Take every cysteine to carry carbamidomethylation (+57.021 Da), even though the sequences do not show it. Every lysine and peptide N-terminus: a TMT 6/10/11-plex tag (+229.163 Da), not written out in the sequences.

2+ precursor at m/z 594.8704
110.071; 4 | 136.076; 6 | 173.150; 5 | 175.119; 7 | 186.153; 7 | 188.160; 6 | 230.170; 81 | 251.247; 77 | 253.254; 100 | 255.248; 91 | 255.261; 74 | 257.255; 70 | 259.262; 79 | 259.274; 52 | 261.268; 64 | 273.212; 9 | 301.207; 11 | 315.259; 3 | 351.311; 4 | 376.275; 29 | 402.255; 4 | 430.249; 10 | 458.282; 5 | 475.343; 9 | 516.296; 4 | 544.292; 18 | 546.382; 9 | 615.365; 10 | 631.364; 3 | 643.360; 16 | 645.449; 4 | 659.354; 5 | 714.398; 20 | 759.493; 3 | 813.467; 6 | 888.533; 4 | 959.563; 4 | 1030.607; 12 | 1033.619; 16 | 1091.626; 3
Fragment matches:
ion	m/z
whole tag	230.170
y1	376.275
b5	714.398
b3	544.292
b4	643.360
b1	301.207
a4	615.365
b2	430.249
a1	273.212
y3	546.382
y2	475.343
b6	813.467
y6	888.533
a2	402.255
y4	645.449
a3	516.296
y5	759.493
Candidate: AENVAVK
Confidence in the match: almost certain
Molecular formula: C47[13C]8H95N11[15N]2O15
Monoisotopic mass: 1187.7280 Da
Matched intensity: 26%
Stretches of unproven order: none

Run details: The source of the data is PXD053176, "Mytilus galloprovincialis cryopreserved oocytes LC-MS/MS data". Organism: Mytilus galloprovincialis. The sample: material: oocytes; multiplexed conditions: seawater control, DMSO 1.5 M, ethylene glycol 1.5 M, each cryoprotectant with flash freezing or monitored slow freezing; fraction: 3. The protease used was trypsin. Acquisition instrument: LTQ Orbitrap Elite.